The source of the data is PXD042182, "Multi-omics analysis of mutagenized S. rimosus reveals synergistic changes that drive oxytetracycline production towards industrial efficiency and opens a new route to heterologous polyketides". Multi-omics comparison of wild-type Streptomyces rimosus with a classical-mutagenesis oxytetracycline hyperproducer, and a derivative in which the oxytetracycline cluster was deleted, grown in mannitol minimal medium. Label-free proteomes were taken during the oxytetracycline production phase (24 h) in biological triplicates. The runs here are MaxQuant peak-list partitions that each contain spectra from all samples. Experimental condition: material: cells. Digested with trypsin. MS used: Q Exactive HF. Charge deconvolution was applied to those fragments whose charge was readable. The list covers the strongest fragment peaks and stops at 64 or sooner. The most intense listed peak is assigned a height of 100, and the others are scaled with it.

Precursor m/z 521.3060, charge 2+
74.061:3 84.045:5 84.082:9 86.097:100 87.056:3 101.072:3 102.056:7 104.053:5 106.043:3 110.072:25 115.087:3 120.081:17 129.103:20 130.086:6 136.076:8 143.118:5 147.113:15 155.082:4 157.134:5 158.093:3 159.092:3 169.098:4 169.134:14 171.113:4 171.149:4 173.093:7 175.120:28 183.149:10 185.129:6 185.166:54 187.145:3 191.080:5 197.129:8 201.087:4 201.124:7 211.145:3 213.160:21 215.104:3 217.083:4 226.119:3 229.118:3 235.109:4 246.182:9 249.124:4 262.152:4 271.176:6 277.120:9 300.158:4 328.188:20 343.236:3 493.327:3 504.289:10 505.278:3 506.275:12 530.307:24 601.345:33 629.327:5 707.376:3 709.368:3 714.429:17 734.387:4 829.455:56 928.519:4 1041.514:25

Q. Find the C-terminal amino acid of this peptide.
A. Residue: arginine (R).

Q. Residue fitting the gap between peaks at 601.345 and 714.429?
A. The spacing comes out at 113.084. That corresponds to leucine or isoleucine (L/I), residue mass 113.084.

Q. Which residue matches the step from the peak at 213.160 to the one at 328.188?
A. Observed difference: 115.028. Matching residue: aspartate (D). Residue mass: 115.027.

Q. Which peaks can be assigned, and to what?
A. immonium L/I = 86.097, immonium N = 87.056, internal-GL-CO = 143.118, internal-LA-CO = 157.134, y1-NH3 = 158.093, internal-GL = 171.113, y1 = 175.120, internal-LA = 185.129, a2 = 185.166, internal-DL-CO = 201.124, b2 = 213.160, internal-VD = 215.104, internal-DL = 229.118, internal-DLA = 300.158, b3 = 328.188, y5 = 530.307, y6 = 601.345, y7 = 714.429, y8 = 829.455, y9 = 928.519

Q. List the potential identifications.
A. LVDLAGLNAR (prob. 99%)